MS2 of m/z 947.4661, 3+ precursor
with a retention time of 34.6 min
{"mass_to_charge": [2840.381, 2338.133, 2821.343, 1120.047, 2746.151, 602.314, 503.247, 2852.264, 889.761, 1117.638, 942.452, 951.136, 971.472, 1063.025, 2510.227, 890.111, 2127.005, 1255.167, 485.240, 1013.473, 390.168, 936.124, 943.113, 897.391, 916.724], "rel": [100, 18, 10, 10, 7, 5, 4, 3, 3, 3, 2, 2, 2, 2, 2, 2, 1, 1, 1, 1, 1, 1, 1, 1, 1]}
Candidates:
1) SSGTGIVNTDIDYNNGDPNIKNIYQK: 0.60
2) other: 0.40
Precursor neutral mass: 2839.376 Da
Annotated peaks: 390.168 is b5, 485.240 is b6-18, 503.247 is b6, 602.314 is b7, 1063.025 is y18^2, 1117.638 is y9, 1120.047 is y19^2, 2338.133 is y20, 2840.381 is precursor

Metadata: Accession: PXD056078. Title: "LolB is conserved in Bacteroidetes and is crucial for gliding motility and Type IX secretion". Species of origin: Flavobacterium johnsoniae. Proteolysis: trypsin. The instrument used was timsTOF Pro.